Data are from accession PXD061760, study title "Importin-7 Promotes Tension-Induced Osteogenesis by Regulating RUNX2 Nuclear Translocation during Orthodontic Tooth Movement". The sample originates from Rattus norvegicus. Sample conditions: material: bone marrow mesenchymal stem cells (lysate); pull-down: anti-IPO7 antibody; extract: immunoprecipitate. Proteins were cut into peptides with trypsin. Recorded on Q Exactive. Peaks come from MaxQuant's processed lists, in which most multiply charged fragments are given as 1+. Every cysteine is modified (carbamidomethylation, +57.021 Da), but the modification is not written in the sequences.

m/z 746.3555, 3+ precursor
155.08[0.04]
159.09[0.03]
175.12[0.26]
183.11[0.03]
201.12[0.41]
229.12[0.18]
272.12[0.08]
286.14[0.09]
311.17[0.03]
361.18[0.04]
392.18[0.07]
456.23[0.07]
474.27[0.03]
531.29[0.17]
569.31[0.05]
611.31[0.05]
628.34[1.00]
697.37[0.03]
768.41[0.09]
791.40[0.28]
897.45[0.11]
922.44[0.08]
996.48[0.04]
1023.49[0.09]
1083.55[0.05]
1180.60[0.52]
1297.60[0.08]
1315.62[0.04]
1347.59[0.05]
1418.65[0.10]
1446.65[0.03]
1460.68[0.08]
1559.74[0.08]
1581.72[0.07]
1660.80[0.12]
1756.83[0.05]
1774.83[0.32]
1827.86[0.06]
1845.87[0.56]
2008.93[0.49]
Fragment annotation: none made
Sequence: not identified
Measured neutral mass: 2236.045 Da